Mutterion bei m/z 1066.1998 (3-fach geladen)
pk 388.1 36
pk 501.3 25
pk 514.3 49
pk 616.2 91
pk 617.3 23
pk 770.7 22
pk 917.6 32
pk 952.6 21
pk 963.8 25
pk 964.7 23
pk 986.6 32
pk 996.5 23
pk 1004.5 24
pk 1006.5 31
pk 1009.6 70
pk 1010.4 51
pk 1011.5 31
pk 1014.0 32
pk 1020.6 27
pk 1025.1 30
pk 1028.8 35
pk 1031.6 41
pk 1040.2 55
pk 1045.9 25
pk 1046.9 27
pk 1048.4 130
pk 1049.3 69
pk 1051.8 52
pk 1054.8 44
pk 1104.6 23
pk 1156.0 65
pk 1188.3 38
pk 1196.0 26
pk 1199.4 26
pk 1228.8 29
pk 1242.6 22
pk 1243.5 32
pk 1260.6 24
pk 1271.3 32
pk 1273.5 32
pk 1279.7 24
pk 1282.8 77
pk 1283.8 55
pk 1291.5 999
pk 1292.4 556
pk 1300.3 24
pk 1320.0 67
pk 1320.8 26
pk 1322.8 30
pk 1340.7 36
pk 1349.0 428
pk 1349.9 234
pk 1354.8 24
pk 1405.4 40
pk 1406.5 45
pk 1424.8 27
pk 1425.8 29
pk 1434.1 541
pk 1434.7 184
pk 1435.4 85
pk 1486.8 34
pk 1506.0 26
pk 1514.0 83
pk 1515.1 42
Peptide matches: {"[+57.0215]-IC[+57.0215]GLDPSSTLGIYFEVVNQHNAPIPQGGR": "good, 85%"}
Monoisotopic mass: 3195.5771 Da; Precursor mass error: +0.1 ppm; Share of listed intensity explained: 52%; Backbone bonds with an ion: 11 of 28; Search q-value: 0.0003; Source protein: Protein transport protein SEC23 (Sec23b, A0A8I5ZKS5); Protein's organism: Rattus norvegicus
Labelled peaks: {"1291.5": "y24 2+", "1434.1": "y27 2+", "1349.0": "y25 2+", "1434.7": "b13", "1048.4": "y19 2+", "616.2": "b5", "1514.0": "y28 2+", "514.3": "y5", "1405.4": "y26 2+", "388.1": "b3", "1486.8": "y14", "1199.4": "y22 2+", "501.3": "b4", "617.3": "b5 13C", "1242.6": "y23 2+"}

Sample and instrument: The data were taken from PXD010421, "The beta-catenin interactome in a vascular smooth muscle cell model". Sample: Rattus norvegicus. The sample: strain: A10 (ATCC CRL-1476); material: aortic vascular smooth muscle cells; medium: high glucose DMEM with 10% fetal bovine serum; treatment: rabbit serum control pull-down; extract: immunoprecipitate eluate. Digestion protease: trypsin. Instrument used: LTQ Orbitrap Elite. Fragmentation used: CID. Fragment masses are of low resolution, good to about 0.5 m/z.